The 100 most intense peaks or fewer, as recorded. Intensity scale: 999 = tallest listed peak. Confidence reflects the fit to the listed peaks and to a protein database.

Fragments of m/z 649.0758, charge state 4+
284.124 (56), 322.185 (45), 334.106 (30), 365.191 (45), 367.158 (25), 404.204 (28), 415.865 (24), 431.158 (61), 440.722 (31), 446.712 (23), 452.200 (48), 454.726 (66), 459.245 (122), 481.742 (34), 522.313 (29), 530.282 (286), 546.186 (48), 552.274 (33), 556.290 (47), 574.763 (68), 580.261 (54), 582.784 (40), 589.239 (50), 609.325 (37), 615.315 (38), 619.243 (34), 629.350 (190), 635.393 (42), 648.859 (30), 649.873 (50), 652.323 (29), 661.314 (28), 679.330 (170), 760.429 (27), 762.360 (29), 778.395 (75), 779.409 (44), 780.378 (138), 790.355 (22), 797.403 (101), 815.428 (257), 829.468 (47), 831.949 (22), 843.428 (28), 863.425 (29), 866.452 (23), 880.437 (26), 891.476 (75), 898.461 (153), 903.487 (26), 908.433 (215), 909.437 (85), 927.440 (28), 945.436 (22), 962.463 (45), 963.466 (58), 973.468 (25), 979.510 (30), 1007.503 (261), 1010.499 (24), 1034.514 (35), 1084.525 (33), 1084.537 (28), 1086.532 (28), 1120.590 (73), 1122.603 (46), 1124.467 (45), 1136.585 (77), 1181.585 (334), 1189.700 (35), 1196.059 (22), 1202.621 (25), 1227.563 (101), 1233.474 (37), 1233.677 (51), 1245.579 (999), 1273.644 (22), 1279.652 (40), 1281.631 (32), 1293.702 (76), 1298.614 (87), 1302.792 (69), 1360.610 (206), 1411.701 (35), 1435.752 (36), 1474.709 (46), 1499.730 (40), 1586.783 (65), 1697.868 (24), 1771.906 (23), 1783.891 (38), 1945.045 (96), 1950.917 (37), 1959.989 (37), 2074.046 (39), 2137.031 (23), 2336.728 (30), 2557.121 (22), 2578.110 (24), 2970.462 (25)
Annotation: 284.124: int. PGE, 322.185: y2, 334.106: int. GEM(+15.99), 365.191: int. VQH, 415.865: y10+++, 431.158: int. PGEM(+15.99), 452.200: int. QHW, 454.726: b7++, 459.245: y3, 481.742: y7++, 530.282: y4, 574.763: y9++, 580.261: int. QHWQ, 629.350: y5, 762.360: b6-H2O, 780.378: b6, 815.428: y6, 843.428: y14++, 880.437: a7, 898.461: y15-H2O++, 908.433: b7, 909.437: b7 M+1, 945.436: y7-NH3, 962.463: y7, 979.510: a8, 1007.503: b8, 1084.525: y9-CH4SO, 1120.590: b9, 1181.585: y10-CH4SO, 1227.563: y10-H2O, 1233.677: b10, 1245.579: y10, 1360.610: y11, 1586.783: y13, 2137.031: y17
Proposed sequence: TQVQHWQVLLDPGEM(+15.99)WVAHFR
How sure: 99%
Mods: oxidation on M15 | Monoisotopic mass: 2592.2696 Da | Precursor error: +1.7 ppm | Explained intensity: 61% | Source protein: Testis-expressed protein 19.1 (Tex19.1, Q99MV2) | Position in protein: 232-252 | Protein's organism: Mus musculus

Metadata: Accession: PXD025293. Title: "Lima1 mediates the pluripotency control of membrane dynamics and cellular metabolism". Sample from Mus musculus. Recorded for this sample: treatment: proximity-dependent biotinylation of Lima1 interactors; extract: anti-biotin antibody enrichment of biotinylated peptides. enzyme=trypsin. Data acquired on timsTOF Pro. The software merged each recognised isotope cluster into one peak at charge 1.